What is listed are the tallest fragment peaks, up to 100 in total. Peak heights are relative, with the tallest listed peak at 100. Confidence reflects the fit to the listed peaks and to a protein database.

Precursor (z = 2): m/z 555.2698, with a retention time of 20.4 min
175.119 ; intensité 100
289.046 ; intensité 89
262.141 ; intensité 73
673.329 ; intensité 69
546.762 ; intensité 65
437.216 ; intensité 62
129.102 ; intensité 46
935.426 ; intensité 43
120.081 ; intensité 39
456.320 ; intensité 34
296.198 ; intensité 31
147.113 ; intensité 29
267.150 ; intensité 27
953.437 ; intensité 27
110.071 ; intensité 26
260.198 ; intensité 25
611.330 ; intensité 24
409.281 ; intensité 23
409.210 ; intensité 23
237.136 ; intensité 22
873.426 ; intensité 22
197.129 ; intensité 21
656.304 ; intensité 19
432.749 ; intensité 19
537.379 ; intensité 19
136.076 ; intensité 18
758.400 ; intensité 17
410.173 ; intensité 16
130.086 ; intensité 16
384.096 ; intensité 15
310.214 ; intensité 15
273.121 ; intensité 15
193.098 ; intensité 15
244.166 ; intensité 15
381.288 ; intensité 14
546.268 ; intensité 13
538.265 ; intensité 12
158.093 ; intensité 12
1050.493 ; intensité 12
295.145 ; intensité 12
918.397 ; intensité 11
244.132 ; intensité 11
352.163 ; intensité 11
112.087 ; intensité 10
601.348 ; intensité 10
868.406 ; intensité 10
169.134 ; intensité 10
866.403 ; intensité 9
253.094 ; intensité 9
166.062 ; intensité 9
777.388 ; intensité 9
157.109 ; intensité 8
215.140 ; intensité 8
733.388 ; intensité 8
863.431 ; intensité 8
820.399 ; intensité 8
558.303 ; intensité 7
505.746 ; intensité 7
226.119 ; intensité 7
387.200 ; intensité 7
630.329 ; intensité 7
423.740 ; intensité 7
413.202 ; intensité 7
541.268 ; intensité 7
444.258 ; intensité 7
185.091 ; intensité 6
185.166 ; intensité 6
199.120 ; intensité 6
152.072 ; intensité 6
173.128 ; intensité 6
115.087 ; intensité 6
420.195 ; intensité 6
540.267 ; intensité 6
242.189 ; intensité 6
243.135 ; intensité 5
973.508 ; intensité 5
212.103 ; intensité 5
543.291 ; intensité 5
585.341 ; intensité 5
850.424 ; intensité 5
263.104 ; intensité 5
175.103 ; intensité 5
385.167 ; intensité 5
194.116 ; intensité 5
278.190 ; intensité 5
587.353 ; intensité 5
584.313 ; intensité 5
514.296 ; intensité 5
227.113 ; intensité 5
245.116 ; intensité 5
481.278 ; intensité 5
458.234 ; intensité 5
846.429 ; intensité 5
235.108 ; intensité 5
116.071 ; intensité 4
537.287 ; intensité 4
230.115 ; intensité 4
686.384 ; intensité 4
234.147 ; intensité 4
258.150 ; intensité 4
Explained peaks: 112.09 Imm-R-NH3, 120.08 Imm-F, 157.11 y1-H2O, 158.09 y1-NH3, 175.12 y1, 227.11 b2-NH3, 273.12 y2-NH3, 437.22 y3, 444.26 b4, 546.27 p-H2O^2, 546.76 p-NH3^2, 558.30 b5, 656.30 b6-NH3, 673.33 b6, 820.40 b7, 866.40 y7, 918.40 b8-NH3, 935.43 b8, 953.44 y8
Sequence: RSSLNDFDR
Certainty: near certain, 99%
Mods: none
Molecular formula: C45H72N16O17
Intensity explained: 33%
Measured neutral mass: 1108.525 Da

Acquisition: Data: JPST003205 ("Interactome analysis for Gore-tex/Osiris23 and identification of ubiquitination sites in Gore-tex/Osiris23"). Species of origin: Drosophila melanogaster. Digest: trypsin.